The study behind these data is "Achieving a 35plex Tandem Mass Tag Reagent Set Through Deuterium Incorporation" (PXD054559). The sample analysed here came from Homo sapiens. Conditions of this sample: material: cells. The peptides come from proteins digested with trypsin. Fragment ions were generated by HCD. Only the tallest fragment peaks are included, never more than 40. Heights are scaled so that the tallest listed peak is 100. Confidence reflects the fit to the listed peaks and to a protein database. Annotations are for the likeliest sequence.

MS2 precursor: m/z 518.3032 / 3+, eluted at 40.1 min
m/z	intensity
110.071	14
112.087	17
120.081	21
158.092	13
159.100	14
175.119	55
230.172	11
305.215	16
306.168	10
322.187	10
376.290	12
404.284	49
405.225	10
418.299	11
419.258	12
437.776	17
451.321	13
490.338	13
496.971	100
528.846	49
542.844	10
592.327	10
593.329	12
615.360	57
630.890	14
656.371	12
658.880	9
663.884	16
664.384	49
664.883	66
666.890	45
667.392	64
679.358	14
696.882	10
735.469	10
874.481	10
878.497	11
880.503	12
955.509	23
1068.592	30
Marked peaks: imm(R-NH3) 112.087, imm(F) 120.081, y1-NH3 158.092, y1 175.119, whole tag 305.215, y2 322.187, a1 376.290, b1 404.284, y3-CH4SO 405.225, b5^2+ 437.776, p-CH4SO^3+ 496.971, b7^2+ 542.844, y5-CH4SO 615.360, y5 679.358
Proposed sequence: [+304.2071]-VLSNRPIM[+15.9949]FR, 99%
PTMs: a TMTpro tag on the N-terminus and oxidation on M8; Formula: C63[13C]7H118N18[15N]2O17S; Monoisotopic mass: 1551.8880 Da; Mass error: -0.2 ppm; Matched intensity: 42%; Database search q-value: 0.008; Protein: Ras GTPase-activating protein-binding protein 1 (G3BP1, Q13283); Position in protein: 394-403; Measured neutral mass: 1551.888 Da; Residues the ladder does not order: L2-R5, P6-I7